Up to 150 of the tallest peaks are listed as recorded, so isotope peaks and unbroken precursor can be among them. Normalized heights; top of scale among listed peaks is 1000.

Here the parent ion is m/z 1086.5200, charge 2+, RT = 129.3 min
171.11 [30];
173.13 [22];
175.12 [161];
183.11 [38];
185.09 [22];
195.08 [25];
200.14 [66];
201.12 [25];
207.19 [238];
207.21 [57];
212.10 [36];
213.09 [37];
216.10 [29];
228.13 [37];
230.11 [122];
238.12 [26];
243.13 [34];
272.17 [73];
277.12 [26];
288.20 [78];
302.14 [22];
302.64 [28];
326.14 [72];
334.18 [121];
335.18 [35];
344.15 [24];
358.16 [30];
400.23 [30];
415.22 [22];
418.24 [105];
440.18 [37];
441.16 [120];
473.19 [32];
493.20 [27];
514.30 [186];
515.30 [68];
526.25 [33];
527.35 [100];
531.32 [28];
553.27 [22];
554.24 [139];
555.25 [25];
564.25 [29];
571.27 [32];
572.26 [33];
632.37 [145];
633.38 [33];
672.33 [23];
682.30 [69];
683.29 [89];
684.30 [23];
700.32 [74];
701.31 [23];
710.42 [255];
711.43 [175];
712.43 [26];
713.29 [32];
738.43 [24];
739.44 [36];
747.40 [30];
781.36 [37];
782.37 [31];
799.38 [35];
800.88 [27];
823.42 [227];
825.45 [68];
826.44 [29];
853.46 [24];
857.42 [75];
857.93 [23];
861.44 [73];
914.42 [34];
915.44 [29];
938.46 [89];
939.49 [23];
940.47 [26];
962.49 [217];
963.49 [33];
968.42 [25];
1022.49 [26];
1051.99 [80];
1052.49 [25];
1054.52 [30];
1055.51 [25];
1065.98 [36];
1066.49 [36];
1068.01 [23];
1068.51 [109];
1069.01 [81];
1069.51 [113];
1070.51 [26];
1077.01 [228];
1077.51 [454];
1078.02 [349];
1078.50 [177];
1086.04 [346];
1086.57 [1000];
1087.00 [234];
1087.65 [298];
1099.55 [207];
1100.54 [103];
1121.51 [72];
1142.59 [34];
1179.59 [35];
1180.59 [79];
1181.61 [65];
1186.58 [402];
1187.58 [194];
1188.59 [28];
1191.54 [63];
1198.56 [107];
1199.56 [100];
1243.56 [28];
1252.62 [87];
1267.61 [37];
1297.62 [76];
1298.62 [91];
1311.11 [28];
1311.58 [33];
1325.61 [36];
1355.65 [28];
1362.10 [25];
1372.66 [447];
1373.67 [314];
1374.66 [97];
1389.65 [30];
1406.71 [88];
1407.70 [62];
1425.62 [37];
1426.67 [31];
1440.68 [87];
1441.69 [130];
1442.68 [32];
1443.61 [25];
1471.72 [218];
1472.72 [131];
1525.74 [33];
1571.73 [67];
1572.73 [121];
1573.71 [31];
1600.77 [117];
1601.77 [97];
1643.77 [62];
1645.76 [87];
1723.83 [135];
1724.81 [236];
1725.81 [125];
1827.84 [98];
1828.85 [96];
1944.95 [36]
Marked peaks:
175.12  y1
418.24  y4
531.32  y5
632.37  y6
747.40  y7
861.44  y8
962.49  y9
1099.55  y10
1186.58  y11
1372.66  y12
1471.72  y13
1600.77  y14
800.88  y14^2
857.42  y15^2
228.13  b2
571.27  b5
700.32  b6
799.38  b7
400.23  y4-H2O
514.30  y5-NH3
1355.65  y12-NH3
440.18  b4-H2O
441.16  b4-NH3
554.24  b5-NH3
682.30  b6-H2O
683.29  b6-NH3
781.36  b7-H2O
968.42  b8-NH3
1191.54  b10-H2O
200.14  a2
1077.01  prec-H2O^2
1077.51  prec-NH3^2
171.11  internal IG
216.10  internal TN
243.13  internal LE
326.14  internal SHT
358.16  internal DLE
473.19  internal DDLE
515.30  y5-NH3 M+1
555.25  b5-NH3 M+1
633.38  y6 M+1
684.30  b6-NH3 M+1
782.37  b7-H2O M+1
857.93  y15^2 M+1
963.49  y9 M+1
1078.02  prec-NH3^2 M+1
1100.54  y10 M+1
1187.58  y11 M+1
1188.59  y11 M+2
1373.67  y12 M+1
1472.72  y13 M+1
1601.77  y14 M+1
Call: QVDDLEVWSHTNDTIGSVR with an M+1 precursor
How sure: 90%
Competing matches: none in contention
Mods: none
Bonds covered: 14 of 18
Source protein: Ubiquitin carboxyl-terminal hydrolase 9X (USP9X, Q93008)
Location: 898-916
Observed mass: 2171.025 Da (M+1 peak)
Residues whose order the peaks leave open: Q1-V2, G16-V18

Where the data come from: organism=Homo sapiens. Proteins were cut into peptides with trypsin. Tandem mass spectra were obtained by HCD.